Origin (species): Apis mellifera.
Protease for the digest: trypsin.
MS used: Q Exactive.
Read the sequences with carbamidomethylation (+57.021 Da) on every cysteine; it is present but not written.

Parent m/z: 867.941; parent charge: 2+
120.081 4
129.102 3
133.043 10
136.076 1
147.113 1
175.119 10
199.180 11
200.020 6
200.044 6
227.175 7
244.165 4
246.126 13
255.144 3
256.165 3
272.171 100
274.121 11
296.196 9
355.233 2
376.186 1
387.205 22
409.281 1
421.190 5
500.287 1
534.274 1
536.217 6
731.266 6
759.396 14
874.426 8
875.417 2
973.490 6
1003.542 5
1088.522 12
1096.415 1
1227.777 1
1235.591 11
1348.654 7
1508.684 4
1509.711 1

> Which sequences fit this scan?
IICLFDVDGTLTDPR
Chance of being right: 0.99

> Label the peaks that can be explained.
y1 at 175.119, y2 at 272.171, y7 at 759.396, y8 at 874.426, y9 at 973.490, y10 at 1088.522, y11 at 1235.591, y12 at 1348.654, y13 at 1508.684, b2 at 227.175, b3 at 387.205, b4 at 500.287, y2-NH3 at 255.144, a2 at 199.180, IC-CO internal at 246.126, IC internal at 274.121, LFD internal at 376.186, CLF internal at 421.190, ICLF internal at 534.274, CLFD internal at 536.217, imm. F at 120.081, imm. C(cam) at 133.043

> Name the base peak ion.
The peak at m/z 272.171 is y2: the last 2 residues (PR), charge 1+.

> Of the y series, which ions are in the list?
y1, y2, y7, y8, y9, y10, y11, y12 and y13.

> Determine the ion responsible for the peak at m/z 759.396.
Identity of m/z 759.396: y7 - the last 7 residues (GTLTDPR), charge 1+.

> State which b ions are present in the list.
b2, b3 and b4.